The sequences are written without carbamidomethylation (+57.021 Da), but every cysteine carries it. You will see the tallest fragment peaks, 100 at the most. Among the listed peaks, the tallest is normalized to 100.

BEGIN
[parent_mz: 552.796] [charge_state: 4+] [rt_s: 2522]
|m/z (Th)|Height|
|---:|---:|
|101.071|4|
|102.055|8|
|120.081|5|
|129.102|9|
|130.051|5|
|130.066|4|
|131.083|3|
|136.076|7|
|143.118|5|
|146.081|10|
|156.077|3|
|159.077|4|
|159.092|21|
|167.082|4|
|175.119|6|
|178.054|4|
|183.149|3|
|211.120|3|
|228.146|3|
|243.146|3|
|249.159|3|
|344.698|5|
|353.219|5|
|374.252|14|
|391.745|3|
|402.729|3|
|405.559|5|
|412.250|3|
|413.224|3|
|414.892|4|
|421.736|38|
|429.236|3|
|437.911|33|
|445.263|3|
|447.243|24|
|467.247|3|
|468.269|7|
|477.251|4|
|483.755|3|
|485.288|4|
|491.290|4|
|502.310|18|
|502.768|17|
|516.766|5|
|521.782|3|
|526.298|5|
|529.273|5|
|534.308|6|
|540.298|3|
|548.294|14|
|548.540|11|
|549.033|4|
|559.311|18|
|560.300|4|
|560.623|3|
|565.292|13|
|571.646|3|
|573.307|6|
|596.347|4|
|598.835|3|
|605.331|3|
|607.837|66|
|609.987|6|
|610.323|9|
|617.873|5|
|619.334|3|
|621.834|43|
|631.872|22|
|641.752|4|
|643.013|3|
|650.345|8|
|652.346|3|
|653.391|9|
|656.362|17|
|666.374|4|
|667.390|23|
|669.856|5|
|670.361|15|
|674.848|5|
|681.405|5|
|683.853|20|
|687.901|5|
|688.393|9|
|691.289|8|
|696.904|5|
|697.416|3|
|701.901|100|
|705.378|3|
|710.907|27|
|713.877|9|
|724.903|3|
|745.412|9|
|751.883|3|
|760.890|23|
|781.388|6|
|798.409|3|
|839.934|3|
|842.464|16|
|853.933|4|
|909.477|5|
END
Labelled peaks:
- y1 +R, 175.12
- y3 +AK, 374.25
- y4 +Q, 502.31
- y5 +W, 688.39
- y5++, 344.70
- y6 +G, 745.41
- y7 +P, 842.46
- y7++, 421.74
- y9++ +AE, 521.78
- y10++ +S, 565.29
- y11++ +L, 621.83
- y11+++, 414.89
- y12++ +G, 650.35
- y15+++ +REK, 571.65
- y16+++ +D, 609.99
- y17+++ +V, 643.01
- b6, 652.35
- b7 +E, 781.39
- b8 +K, 909.48
- b9++ +G, 483.76
- b10++ +L, 540.30
- b12++ +SA, 619.33
- b12+++, 413.22
- b13++ +E, 683.85
- b15++ +PG, 760.89
- b16++ +W, 853.93
- y4-NH3, 485.29
- y4-NH3++, 243.15
- y8-H2O++, 477.25
- b12-H2O++, 610.32
- b13-H2O++, 674.85
- b15-H2O++, 751.88
- precursor-H2O++++, 548.29
- precursor-NH3++++, 548.54
- int(DREK), 529.27
- Imm-Q, 101.07
- Imm-E, 102.06
- Imm-W, 159.09
Best candidate: (-17.03)-QGLVDREKGLSAEPGWQAKR
Confidence: very high
Modifications: cyclisation to pyroglutamate on the N-terminus | Elemental formula: C96H154N30O30 | Theoretical neutral mass: 2207.1447 Da | Intensity explained: 38% | Cleavages seen: 16 of 19 | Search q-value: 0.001 | Protein match: Chromogranin-A (CHGA, P10645) | Species: Homo sapiens | Residues whose order the peaks leave open: Q1-L3, A18-K19

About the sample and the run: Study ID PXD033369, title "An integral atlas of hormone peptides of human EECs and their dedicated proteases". Biological source: Homo sapiens. The peptides under study were measured in the absence of a protease digestion step. Instrument of acquisition: Orbitrap Exploris 480.